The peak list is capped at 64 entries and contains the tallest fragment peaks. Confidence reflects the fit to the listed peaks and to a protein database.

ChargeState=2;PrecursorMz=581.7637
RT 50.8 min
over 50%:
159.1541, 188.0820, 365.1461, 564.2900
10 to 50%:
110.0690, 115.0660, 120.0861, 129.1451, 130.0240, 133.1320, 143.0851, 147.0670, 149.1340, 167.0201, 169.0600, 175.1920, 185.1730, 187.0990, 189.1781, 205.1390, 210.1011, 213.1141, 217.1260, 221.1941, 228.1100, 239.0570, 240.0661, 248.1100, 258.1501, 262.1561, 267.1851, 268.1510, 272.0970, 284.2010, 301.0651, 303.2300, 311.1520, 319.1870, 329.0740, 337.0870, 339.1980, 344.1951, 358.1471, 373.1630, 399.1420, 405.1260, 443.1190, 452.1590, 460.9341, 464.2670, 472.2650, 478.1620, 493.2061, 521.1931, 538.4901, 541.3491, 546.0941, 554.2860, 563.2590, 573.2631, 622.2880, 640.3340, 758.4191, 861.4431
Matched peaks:
ion	m/z
y3+ +SC(+57.02)W	452.1590
y5+ +VA	622.2880
b2+ +AA	143.0851
b4+ +ET	373.1630
b7+ +PAV	640.3340
precursor-NH3++	573.2631
Assignment: AAETPAVASC(+57.02)W
Probability correct: 0.80
Could also be: anything else (confidence 0.20)
Measured neutral mass: 1161.513 Da

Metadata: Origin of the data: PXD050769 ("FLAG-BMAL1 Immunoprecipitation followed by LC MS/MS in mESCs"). The specimen is from Mus musculus. Sample conditions: strain: embryonic stem cells; material: nuclear extract; genotype: FLAG-BMAL1 expressing; treatment: anti-FLAG immunoprecipitation; extract: anti-FLAG pull-down, on-bead tryptic digest. Enzymatic digestion was performed using trypsin. Instrument: LTQ Orbitrap, HCD.